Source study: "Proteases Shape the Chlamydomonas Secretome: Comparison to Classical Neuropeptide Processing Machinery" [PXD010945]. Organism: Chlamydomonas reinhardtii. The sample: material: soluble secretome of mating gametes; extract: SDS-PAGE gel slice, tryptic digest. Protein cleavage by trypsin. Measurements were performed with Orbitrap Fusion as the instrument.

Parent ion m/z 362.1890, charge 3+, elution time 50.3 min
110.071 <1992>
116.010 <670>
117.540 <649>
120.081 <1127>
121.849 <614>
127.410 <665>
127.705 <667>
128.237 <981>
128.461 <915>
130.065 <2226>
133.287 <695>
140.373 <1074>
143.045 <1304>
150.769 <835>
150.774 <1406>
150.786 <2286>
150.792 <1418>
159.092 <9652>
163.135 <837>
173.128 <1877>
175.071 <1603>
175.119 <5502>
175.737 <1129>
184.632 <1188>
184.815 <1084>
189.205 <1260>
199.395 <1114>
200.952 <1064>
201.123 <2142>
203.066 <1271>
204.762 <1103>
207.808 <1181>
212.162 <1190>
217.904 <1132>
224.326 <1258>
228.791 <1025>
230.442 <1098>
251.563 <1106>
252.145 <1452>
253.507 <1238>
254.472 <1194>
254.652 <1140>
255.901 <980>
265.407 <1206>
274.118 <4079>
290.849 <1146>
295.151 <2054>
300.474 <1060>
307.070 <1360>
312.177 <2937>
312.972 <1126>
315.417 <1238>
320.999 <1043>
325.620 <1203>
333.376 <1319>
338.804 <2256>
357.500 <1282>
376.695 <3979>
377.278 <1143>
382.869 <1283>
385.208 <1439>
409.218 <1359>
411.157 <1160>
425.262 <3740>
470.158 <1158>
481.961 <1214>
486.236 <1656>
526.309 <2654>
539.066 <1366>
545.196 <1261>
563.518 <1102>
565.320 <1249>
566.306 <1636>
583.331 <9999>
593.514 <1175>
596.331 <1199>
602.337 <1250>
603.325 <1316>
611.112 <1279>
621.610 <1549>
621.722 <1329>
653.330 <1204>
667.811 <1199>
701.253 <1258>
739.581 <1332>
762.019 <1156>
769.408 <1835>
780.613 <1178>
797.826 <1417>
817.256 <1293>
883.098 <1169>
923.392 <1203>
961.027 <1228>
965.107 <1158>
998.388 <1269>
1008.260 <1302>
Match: LSDWGTIHR
Posterior probability: 99%
Not ruled out: none in contention
Calculated monoisotopic mass: 1083.5461 Da
Mass error: -0.9 ppm
Intensity explained: 37%
Bond coverage: 8 of 8
Observed mass: 1083.545 Da
Stretches of unproven order: none
Matched peaks:
m/z 175.119: y1
m/z 312.177: y2
m/z 425.262: y3
m/z 526.309: y4
m/z 583.331: y5
m/z 769.408: y6
m/z 385.208: y6++
m/z 486.236: y8++
m/z 201.123: b2
m/z 295.151: y2-NH3
m/z 254.652: y4-H2O++
m/z 565.320: y5-H2O
m/z 566.306: y5-NH3
m/z 376.695: y6-NH3++
m/z 173.128: a2
m/z 409.218: internal GTIH
m/z 110.071: imm H
m/z 159.092: imm W